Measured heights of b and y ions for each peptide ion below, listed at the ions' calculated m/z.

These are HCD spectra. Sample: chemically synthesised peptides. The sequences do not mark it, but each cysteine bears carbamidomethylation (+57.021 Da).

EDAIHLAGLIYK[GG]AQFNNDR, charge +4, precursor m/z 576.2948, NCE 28
175.12 60 y1
245.08 20 b2
290.15 40 y2
333.15 30 y5++
404.19 110 y3
432.70 10 y7++
461.57 30 y10+++
518.23 240 y4
553.77 320 y8++
566.26 30 b5
625.33 30 y15+++
635.30 999 y9++
663.02 20 y16+++
665.30 320 y5
679.34 20 b6
686.70 40 y17+++
691.84 250 y10++
719.89 10 b12++
725.04 30 y18+++
748.39 20 y11++
750.38 20 b7
776.90 50 y12++
793.36 160 y6
807.40 60 b8
812.42 30 y13++
864.40 380 y7
868.96 10 y14++
920.48 90 b9
1033.57 30 b10
1106.53 40 y8
1269.60 10 y9

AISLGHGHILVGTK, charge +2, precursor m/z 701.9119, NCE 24
147.11 70 y1
185.13 90 b2
248.16 50 y2
272.16 120 b3
305.18 420 y3
385.24 30 b4
404.25 180 y4
442.27 50 b5
443.75 40 b9++
481.28 150 y9++
500.29 50 b10++
509.79 180 y10++
517.33 130 y5
549.82 60 b11++
566.34 270 y11++
578.34 30 b12++
579.32 190 b6
609.85 999 y12++
628.86 120 b13++
630.42 70 y6
636.35 70 b7
666.39 40 y13++
767.48 80 y7
773.41 80 b8
824.50 340 y8
886.49 140 b9
961.56 210 y9
999.57 190 b10
1018.58 330 y10
1098.64 400 b11
1131.66 50 y11
1155.66 60 b12
1218.70 150 y12
1256.71 40 b13

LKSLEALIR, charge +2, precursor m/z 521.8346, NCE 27
175.12 30 y1
242.19 220 b2
288.20 10 y2
329.22 40 b3
401.29 20 y3
442.30 10 b4
465.29 290 y8++
472.32 70 y4
571.34 10 b5
601.37 110 y5
714.45 120 y6
801.48 999 y7
929.58 20 y8

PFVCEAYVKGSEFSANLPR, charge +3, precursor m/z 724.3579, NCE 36
175.12 60 y1
245.13 599 b2
272.17 170 y2
344.20 130 b3
385.26 60 y3
499.30 60 y4
504.23 70 b4
570.34 80 y5
603.32 200 y11++
633.27 70 b5
652.85 30 y12++
657.37 240 y6
704.31 120 b6
734.38 20 y13++
804.44 270 y7
867.37 70 b7
914.44 110 y16++
933.48 100 y8
963.97 60 y17++
1020.51 200 y9
1037.51 30 y18++
1077.53 999 y10
1205.63 599 y11
1304.70 240 y12
1467.76 100 y13
1538.80 30 y14

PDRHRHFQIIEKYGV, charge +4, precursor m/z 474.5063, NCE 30
118.09 30 y1
175.11 30 y2
316.16 20 b7+++
331.68 20 b5++
338.17 60 y3
354.70 30 y6++
358.85 500 b8+++
396.54 40 b9+++
400.21 100 b6++
466.27 160 y4
473.74 170 b7++
475.27 90 y8++
537.77 999 b8++
574.31 10 b13+++
593.31 50 b14+++
594.31 440 b9++
595.31 460 y5
599.99 20 y14+++
650.85 40 b10++
662.35 20 b5
708.39 180 y6
715.38 40 b11++
779.42 20 b12++
821.48 30 y7

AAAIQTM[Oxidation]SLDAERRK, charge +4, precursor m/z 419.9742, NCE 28
143.08 460 b2
147.11 50 y1
214.12 210 b3
230.16 40 y3++
327.20 110 b4
330.20 230 y5++
374.53 30 y9+++
387.71 170 y6++
408.21 70 y10+++
444.26 150 y7++
450.90 30 y11+++
455.26 40 b5
459.32 40 y3
487.77 999 y8++
488.59 40 y12+++
512.27 20 y13+++
556.31 30 b6
561.29 350 y9++
611.81 500 y10++
675.84 460 y11++
732.39 60 y12++

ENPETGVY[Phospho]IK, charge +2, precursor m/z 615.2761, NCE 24
147.11 30 y1
244.09 130 b2
260.20 20 y2
493.73 999 y8++
503.23 100 y3
550.75 30 y9++
602.29 20 y4
659.32 170 y5
760.36 170 y6
889.41 30 y7
986.46 320 y8

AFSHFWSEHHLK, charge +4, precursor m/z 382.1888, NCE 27
147.11 500 y1
199.13 60 y3++
219.11 90 b2
260.20 210 y2
267.66 260 y4++
375.70 120 y6++
397.26 360 y3
407.54 619 y9+++
436.55 999 y10+++
468.74 210 y7++
485.57 500 y11+++
534.31 270 y4
542.27 569 y8++
590.27 200 b5
610.80 400 y9++
654.32 260 y10++
750.39 519 y6
936.47 210 y7
1083.54 60 y8

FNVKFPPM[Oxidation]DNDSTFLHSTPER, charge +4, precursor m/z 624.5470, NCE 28
175.12 260 y1
262.12 949 b2
304.16 60 y2
361.19 90 b3
363.68 100 y6++
367.21 280 b6++
401.21 220 y3
415.73 90 b7++
489.28 200 b4
502.26 90 y4
544.28 180 y9++
587.80 390 y10++
589.29 549 y5
620.61 999 y16+++
645.31 410 y11++
669.64 280 y17+++
702.33 420 y12++
712.33 539 y18+++
726.35 509 y6
733.40 150 b6
745.36 509 y19+++
759.84 739 y13++
774.36 60 b20+++
783.37 470 y20+++
833.36 90 y14++
839.44 170 y7
881.89 330 y15++
930.42 919 y16++
953.94 140 b16++
1003.95 230 y17++

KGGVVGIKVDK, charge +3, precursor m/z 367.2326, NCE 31
147.11 466 y1
186.12 133 b2
243.15 67 b3
245.16 89 y4++
262.14 666 y2
301.70 44 y5++
330.21 111 y6++
342.21 644 b4
361.21 755 y3
379.74 289 y7++
441.28 67 b5
457.79 67 y9++
486.30 200 y10++
489.30 577 y4
498.30 222 b6
602.39 133 y5
611.39 111 b7
659.41 999 y6
758.48 444 y7

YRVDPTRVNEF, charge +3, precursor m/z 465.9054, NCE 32
166.09 659 y1
267.64 70 b4++
295.13 10 y2
320.17 110 b2
419.24 40 b3
444.74 200 b7++
489.24 20 y8++
494.27 50 b8++
534.27 999 b4
551.29 679 b9++
615.81 659 b10++
616.82 130 y10++
631.32 30 b5
664.34 50 y5
732.37 30 b6
765.39 40 y6
862.44 20 y7

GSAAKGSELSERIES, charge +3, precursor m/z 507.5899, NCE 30
106.05 280 y1
145.06 150 b2
216.10 40 b3
287.14 50 b4
360.68 40 y6++
415.23 70 b5
417.22 30 y7++
472.25 40 b6
504.28 140 y4
559.28 40 b7
587.30 210 b12++
617.82 90 y11++
633.32 280 y5
643.84 70 b13++
653.34 120 y12++
688.33 559 b8
688.85 320 y13++
708.36 240 b14++
720.35 999 y6
732.37 30 y14++
801.41 70 b9
833.44 130 y7
1106.53 50 y10

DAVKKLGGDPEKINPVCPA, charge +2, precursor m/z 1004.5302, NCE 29
187.07 50 b2
187.11 150 y2
286.14 60 b3
347.14 450 y3
414.23 20 b4
542.33 130 b5
543.26 200 y5
619.84 20 b12++
655.41 200 b6
657.30 70 y6
676.38 20 b13++
712.44 60 b7
733.40 130 b14++
769.46 50 b8
781.93 60 b15++
797.92 50 y15++
831.46 300 b16++
861.96 90 y16++
884.48 410 b9
898.48 40 y8
911.48 999 b17++
947.02 70 y18++
960.01 40 b18++
1110.58 40 b11
1124.58 240 y10
1238.67 20 b12
1296.63 30 y12
1351.76 50 b13
1353.65 80 y13
1465.80 70 b14
1466.73 60 y14